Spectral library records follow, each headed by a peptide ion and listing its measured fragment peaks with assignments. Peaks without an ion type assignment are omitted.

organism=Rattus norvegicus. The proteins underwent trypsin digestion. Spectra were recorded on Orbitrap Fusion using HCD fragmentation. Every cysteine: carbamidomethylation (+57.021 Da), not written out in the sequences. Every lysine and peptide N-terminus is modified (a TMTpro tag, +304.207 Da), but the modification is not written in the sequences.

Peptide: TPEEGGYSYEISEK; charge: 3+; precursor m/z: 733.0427
136.076 100 [immonium Y]
201.123 2 [internal-IS]
223.108 21 [internal-YS-CO]
227.103 3 [internal-PE]
233.092 7 [internal-YS-H2O]
251.103 14 [internal-YS]
265.118 4 [internal-YE-CO]
290.114 5 [internal-GYS-H2O]
293.113 12 [internal-YE]
305.214 12 [whole tag]
308.124 2 [internal-GYS]
356.145 3 [internal-PEE]
378.267 3 [a(1)]
380.145 7 [internal-SYE]
406.262 49 [b(1)]
451.320 45 [y(1)]
562.351 4 [y(2)-H2O]
580.362 21 [y(2)]
604.363 2 [a(3)]
632.357 18 [b(3)]
649.384 4 [y(3)-H2O]
667.394 59 [y(3)]
761.400 17 [b(4)]
780.478 18 [y(4)]
818.421 10 [b(5)]
857.432 6 [b(6)-H2O]
875.442 43 [b(6)]
891.508 2 [y(5)-H2O]
909.520 7 [y(5)]
1010.509 5 [a(7)]
1038.505 11 [b(7)]
1107.527 20 [b(8)-H2O]
1125.537 8 [b(8)]
P(correct): 0.99

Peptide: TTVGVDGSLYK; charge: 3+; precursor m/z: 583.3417
136.076 24 [immonium Y]
145.061 2 [internal-GS]
157.097 6 [internal-VG]
173.056 3 [internal-DG]
215.103 4 [internal-VD]
242.077 11 [internal-DGS-H2O]
260.088 6 [internal-DGS]
272.124 11 [internal-GVD]
305.214 11 [whole tag]
307.695 3 [y(2)++]
406.262 16 [b(1)]
451.320 76 [y(1)]
479.315 2 [a(2)]
489.299 10 [b(2)-H2O]
507.310 33 [b(2)]
578.383 8 [a(3)]
588.367 8 [b(3)-H2O]
606.378 38 [b(3)]
614.383 100 [y(2)]
645.388 4 [b(4)-H2O]
663.399 93 [b(4)]
727.467 10 [y(3)]
734.473 7 [a(5)]
762.468 25 [b(5)]
814.499 2 [y(4)]
877.494 11 [b(6)]
934.516 7 [b(7)]
986.543 2 [y(6)]
993.552 5 [a(8)]
1003.537 25 [b(8)-H2O]
1021.548 9 [b(8)]
P(correct): 0.99

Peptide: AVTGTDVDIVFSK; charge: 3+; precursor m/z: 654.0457
120.081 15 [immonium F]
187.108 10 [internal-DV-CO]
201.123 9 [internal-VT]
215.103 8 [internal-DV]
217.082 5 [internal-TD]
229.118 4 [internal-DI]
256.093 11 [internal-GTD-H2O]
274.103 5 [internal-GTD]
305.214 16 [whole tag]
330.129 12 [internal-DVD]
348.256 6 [a(1)]
375.151 9 [internal-TGTD]
376.251 24 [b(1)]
431.177 4 [internal-TDVD]
447.325 5 [a(2)]
451.320 62 [y(1)]
475.320 58 [b(2)]
538.352 73 [y(2)]
576.367 41 [b(3)]
633.388 18 [b(4)]
667.410 5 [y(3)-H2O]
685.420 84 [y(3)]
734.437 19 [b(5)]
784.488 28 [y(4)]
831.453 4 [b(6)-H2O]
849.463 76 [b(6)]
948.532 9 [b(7)]
1063.558 100 [b(8)]
1176.643 5 [b(9)]
P(correct): 0.99

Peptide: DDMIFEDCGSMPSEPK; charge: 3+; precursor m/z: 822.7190
120.081 26 [immonium F]
157.097 5 [internal-PS-CO]
167.081 10 [internal-PS-H2O]
185.092 8 [internal-PS]
274.690 15 [y(2)++]
276.065 7 [internal-DC]
277.118 7 [internal-FE]
296.124 12 [internal-PSE-H2O]
305.214 23 [whole tag]
314.134 7 [internal-PSE]
392.145 8 [internal-FED]
392.246 5 [a(1)]
420.241 10 [b(1)]
431.253 7 [y(5)++]
433.309 4 [y(1)-H2O]
451.319 44 [y(1)]
535.268 21 [b(2)]
548.372 100 [y(2)]
659.405 5 [y(3)-H2O]
666.308 30 [b(3)]
677.416 7 [y(3)]
751.397 11 [a(4)]
764.445 10 [y(4)]
779.392 70 [b(4)]
861.498 29 [y(5)]
926.460 19 [b(5)]
1055.503 9 [b(6)]
1170.530 14 [b(7)]
P(correct): 0.99